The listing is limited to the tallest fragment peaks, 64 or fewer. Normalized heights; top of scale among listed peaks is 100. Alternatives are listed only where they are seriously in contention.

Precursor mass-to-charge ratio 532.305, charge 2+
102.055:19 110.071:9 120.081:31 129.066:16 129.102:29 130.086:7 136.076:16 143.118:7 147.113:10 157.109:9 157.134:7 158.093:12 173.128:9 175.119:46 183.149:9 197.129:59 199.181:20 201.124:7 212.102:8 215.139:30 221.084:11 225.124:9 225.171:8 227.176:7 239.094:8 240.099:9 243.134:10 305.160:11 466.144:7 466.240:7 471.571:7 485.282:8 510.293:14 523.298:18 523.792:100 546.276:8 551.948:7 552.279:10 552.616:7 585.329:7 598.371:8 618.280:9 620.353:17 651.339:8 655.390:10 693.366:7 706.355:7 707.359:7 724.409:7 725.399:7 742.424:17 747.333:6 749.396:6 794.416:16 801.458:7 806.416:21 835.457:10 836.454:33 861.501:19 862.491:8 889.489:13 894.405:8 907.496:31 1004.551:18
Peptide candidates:
1. RLTNIGSFR	99%
Theoretical neutral mass: 1062.5934 Da | Explained intensity: 38% | Protein: Mechanosensing system component YbdG (VC_0265, Q9KV91) | Location: 321-329 | Measured neutral mass: 1062.595 Da | Stretches of unproven order: none
Assignments: 523.792 is p-NH3(2+); 175.119 is y1; 907.496 is y8; 120.081 is immonium F; 523.298 is p-H2O(2+); 742.424 is b7; 794.416 is y7; 889.489 is b8; 158.093 is y1-NH3; 305.160 is y2-NH3; 655.390 is b6; 157.109 is y1-H2O; 485.282 is b4; 598.371 is b5; 693.366 is y6; 466.240 is y4; 725.399 is b7-NH3; 724.409 is b7-H2O

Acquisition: The material is from Vibrio cholerae O1 biovar El Tor str. N16961. Sample conditions: strain: N16961; material: membrane fraction; fraction: gel band 10. The peptides come from proteins digested with trypsin. Instrument: Orbitrap Fusion Lumos.